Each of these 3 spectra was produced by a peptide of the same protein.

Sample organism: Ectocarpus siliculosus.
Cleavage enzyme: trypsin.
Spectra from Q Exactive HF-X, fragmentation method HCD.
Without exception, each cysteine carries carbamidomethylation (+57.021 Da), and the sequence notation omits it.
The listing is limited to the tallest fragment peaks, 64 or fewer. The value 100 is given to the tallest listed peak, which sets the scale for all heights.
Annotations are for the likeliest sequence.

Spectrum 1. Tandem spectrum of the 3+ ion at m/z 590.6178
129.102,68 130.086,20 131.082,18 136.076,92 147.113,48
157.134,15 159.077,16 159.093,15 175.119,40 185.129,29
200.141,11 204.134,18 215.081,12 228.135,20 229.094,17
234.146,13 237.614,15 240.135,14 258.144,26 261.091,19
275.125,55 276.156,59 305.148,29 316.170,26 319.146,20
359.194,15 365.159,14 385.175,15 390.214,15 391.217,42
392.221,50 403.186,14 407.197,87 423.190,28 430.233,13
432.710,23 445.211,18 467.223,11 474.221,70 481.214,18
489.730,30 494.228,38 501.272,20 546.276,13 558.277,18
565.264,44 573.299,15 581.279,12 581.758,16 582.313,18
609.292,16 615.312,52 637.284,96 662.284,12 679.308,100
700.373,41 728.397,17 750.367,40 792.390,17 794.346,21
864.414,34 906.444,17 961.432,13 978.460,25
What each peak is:
147.11 → y1 +K
276.16 → y2 +E
423.19 → y3 +M[+15.9949]
494.23 → y4 +A
565.26 → y5 +A
679.31 → y6 +N
792.39 → y7 +L
906.44 → y8 +N
275.13 → b2 +HH
403.19 → b3 +Q
474.22 → b4 +A
237.61 → b4(2+)
637.28 → b5 +Y
319.15 → b5(2+)
750.37 → b6 +I
864.41 → b7 +N
432.71 → b7(2+)
978.46 → b8 +N
489.73 → b8(2+)
546.28 → b9(2+) +L
129.10 → y1-H2O
130.09 → y1-NH3
258.14 → y2-H2O
359.19 → y3-CH4SO
430.23 → y4-CH4SO
615.31 → y6-CH4SO
662.28 → y6-NH3
728.40 → y7-CH4SO
445.21 → y8-NH3(2+)
558.28 → y10-H2O(2+)
385.18 → b3-H2O
961.43 → b8-NH3
481.21 → b8-NH3(2+)
609.29 → a5
200.14 → int. IN-CO
228.14 → int. IN
229.09 → int. NN
136.08 → immonium Y
Rank 1: HHQAYINNLNAAM[+15.9949]EK [0.99]

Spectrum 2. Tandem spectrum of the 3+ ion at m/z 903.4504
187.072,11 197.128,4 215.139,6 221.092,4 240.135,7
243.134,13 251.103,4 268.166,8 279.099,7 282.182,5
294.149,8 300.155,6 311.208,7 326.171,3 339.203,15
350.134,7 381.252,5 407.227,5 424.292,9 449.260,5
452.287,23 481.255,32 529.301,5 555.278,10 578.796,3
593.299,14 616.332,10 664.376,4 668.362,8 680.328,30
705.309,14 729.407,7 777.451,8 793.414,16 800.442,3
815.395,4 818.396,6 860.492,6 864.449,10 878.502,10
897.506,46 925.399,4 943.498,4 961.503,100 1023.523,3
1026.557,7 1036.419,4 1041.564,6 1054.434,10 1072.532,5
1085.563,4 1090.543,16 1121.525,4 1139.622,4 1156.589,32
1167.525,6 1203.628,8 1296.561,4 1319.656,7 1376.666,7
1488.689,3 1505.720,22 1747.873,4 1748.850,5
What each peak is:
294.15 → y2 +M[+15.9949]K
593.30 → y5 +GEI
680.33 → y6 +S
793.41 → y7 +I
864.45 → y8 +A
961.50 → y9 +P
481.26 → y9(2+)
1090.54 → y10 +E
1203.63 → y11 +L
240.14 → b3 +APA
339.20 → b4 +V
452.29 → b5 +L
777.45 → b8 +PDL
878.50 → b9 +T
1041.56 → b10 +Y
1156.59 → b11 +D
1319.66 → b12 +Y
1376.67 → b13 +G
1505.72 → b14 +E
529.30 → y5-CH4SO
616.33 → y6-CH4SO
897.51 → y9-CH4SO
943.50 → y9-H2O
1072.53 → y10-H2O
860.49 → b9-H2O
311.21 → a4
424.29 → a5
187.07 → int. GE
197.13 → int. LT-H2O
215.14 → int. LT
221.09 → int. YG
243.13 → int. EL
251.10 → int. YD-CO
268.17 → int. PAV
279.10 → int. YD
282.18 → int. PAI
300.16 → int. GEL
326.17 → int. LPD
350.13 → int. YGE
381.25 → int. PAVL
555.28 → int. PAISGE
705.31 → int. PDLTYD
Rank 1: APAVLPDLTYDYGELEPAISGEIM[+15.9949]K [0.99]

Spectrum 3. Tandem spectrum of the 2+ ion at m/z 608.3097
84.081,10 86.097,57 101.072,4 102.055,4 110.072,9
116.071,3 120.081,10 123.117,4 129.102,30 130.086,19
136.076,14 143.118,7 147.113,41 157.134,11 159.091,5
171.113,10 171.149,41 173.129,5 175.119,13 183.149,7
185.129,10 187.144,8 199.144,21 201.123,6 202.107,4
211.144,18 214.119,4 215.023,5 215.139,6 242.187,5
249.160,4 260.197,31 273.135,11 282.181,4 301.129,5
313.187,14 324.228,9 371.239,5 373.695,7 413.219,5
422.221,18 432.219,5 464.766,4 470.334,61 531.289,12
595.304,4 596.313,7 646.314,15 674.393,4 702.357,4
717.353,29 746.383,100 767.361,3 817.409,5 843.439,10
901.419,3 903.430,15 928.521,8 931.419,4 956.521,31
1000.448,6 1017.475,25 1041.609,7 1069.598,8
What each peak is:
175.12 → y1 +R
432.22 → y3 +QE
531.29 → y4 +V
646.31 → y5 +D
717.35 → y6 +A
903.43 → y7 +W
1017.48 → y8 +N
199.14 → b2 +VV
313.19 → b3 +N
1000.45 → y8-NH3
171.15 → a2
101.07 → immonium Q
102.06 → immonium E
159.09 → immonium W
Rank 1: VVNWADVQER [0.99]

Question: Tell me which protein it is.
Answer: Superoxide dismutase (putativeMnSOD, D7FQ23).

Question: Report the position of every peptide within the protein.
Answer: APAVLPDLTYDYGELEPAISGEIMK (29-53), HHQAYINNLNAAMEK (59-73), VVNWADVQER (215-224).

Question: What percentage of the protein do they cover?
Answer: 22% coverage, from 50 of 230 residues.